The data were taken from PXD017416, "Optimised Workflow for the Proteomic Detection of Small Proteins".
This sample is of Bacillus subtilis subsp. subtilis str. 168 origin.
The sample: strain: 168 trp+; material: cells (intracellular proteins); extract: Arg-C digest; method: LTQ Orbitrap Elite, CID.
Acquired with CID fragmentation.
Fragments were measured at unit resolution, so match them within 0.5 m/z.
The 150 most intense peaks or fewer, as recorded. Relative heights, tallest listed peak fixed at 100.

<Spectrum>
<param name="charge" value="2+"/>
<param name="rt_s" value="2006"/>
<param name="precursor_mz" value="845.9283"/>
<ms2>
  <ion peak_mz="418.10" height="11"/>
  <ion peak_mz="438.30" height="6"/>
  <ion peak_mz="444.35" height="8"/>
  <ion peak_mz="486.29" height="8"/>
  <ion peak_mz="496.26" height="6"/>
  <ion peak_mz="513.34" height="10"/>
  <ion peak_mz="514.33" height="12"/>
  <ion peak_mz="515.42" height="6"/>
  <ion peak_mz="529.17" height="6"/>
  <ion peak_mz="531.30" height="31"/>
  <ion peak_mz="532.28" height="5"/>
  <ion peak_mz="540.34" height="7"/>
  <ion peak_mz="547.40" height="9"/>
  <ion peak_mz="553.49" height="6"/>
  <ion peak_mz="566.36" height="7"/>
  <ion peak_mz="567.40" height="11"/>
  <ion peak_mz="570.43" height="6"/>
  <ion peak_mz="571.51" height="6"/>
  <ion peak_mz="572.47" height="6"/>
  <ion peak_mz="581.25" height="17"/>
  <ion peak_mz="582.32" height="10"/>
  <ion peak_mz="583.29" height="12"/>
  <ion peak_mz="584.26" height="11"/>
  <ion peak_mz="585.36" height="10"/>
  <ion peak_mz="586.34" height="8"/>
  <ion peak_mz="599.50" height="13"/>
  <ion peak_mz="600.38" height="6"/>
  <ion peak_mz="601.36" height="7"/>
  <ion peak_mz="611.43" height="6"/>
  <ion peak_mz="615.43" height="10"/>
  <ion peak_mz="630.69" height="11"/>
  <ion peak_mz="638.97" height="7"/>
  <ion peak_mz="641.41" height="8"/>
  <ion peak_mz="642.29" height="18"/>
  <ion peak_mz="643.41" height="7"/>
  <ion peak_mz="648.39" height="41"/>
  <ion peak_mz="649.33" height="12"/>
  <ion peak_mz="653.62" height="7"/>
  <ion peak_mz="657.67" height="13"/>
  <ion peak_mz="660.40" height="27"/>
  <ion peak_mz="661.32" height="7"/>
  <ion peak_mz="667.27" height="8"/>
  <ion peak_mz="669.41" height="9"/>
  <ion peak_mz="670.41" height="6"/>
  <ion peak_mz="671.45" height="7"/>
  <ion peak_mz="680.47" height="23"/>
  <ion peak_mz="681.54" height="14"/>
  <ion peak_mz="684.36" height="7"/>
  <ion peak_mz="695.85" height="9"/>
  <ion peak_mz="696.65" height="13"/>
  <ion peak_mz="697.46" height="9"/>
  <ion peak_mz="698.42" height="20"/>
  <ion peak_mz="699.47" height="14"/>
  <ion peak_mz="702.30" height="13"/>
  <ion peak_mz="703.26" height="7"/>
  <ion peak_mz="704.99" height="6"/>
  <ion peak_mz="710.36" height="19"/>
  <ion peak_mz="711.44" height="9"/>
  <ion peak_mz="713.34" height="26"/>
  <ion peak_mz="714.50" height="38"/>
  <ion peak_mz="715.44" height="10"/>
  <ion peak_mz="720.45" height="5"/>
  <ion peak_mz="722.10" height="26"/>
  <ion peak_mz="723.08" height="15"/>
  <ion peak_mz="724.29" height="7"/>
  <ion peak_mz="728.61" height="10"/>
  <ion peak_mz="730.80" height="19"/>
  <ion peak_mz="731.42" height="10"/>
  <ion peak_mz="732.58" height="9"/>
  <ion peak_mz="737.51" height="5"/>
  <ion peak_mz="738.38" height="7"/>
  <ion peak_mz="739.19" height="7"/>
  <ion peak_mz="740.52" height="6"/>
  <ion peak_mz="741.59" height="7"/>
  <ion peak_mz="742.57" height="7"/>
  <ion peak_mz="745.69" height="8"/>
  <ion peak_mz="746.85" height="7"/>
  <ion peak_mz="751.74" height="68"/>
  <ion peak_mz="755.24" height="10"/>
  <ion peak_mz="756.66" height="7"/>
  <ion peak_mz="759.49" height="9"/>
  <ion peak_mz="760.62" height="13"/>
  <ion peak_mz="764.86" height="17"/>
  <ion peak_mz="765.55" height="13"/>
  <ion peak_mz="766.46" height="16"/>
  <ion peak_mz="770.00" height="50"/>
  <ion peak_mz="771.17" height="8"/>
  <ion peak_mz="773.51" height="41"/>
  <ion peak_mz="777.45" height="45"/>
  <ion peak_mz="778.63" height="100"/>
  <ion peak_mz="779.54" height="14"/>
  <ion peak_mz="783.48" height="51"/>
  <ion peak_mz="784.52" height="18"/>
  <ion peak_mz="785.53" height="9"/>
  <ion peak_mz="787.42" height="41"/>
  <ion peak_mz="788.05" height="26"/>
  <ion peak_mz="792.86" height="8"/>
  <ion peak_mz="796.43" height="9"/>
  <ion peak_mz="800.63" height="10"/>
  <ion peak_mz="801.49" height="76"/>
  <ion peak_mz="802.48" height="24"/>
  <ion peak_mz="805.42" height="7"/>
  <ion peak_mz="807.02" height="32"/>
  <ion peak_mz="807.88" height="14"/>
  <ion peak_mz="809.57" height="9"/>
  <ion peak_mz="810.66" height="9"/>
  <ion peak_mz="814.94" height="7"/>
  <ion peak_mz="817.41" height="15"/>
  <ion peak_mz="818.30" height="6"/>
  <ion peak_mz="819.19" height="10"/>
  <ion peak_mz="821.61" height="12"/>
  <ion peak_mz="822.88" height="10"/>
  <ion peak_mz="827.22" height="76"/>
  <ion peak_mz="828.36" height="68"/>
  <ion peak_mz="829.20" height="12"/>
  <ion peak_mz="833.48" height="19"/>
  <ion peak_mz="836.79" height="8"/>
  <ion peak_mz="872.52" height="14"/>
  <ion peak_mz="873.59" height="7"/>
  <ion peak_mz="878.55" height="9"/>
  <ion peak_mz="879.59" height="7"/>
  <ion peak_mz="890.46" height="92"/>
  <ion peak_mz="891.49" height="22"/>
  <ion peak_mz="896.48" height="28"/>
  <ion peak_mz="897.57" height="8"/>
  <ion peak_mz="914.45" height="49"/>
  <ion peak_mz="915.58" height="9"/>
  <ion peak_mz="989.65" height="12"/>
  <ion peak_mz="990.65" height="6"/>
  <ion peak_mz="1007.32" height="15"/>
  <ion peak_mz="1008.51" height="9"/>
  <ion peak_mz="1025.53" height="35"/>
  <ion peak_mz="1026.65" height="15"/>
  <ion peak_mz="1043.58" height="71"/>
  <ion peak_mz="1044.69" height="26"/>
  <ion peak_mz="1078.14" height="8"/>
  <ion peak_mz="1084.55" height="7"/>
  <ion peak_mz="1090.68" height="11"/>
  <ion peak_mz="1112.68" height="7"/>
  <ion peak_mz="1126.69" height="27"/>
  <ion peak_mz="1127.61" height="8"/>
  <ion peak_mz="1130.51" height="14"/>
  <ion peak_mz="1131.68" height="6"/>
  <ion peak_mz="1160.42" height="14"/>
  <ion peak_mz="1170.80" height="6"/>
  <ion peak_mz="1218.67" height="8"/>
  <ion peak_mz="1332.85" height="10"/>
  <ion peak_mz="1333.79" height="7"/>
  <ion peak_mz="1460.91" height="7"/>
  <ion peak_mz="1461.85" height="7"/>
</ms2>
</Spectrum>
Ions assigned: y6 at 648.39; y7 at 777.45; y8 at 890.46; y9 at 989.65; y10 at 1090.68; y11 at 1218.67; b5 at 601.36; b6 at 702.30; b7 at 801.49; b8 at 914.45; b9 at 1043.58; b14 2+ at 787.42; y8-H2O at 872.52; b5-H2O at 583.29; b6-H2O at 684.36; b7-H2O at 783.48; b9-H2O at 1025.53; b10-H2O at 1112.68; y6 iso1 at 649.33; b6 iso1 at 703.26; b7-H2O iso1 at 784.52; b7 iso1 at 802.48; y8-H2O iso1 at 873.59; y8 iso1 at 891.49; b8 iso1 at 915.58; y9 iso1 at 990.65; b9-H2O iso1 at 1026.65; b9 iso1 at 1044.69
Shortlist: {"ENTKQTVLESSDQLV": "firm, 99%"}
Mods: none | Matched intensity: 30% | Backbone bonds with an ion: 7 of 14 | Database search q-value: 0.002 | Protein: N5-carboxyaminoimidazole ribonucleotide mutase (purE, P12044) | Location: 148-162 | Order taken from the database: E1-K4, S10-L14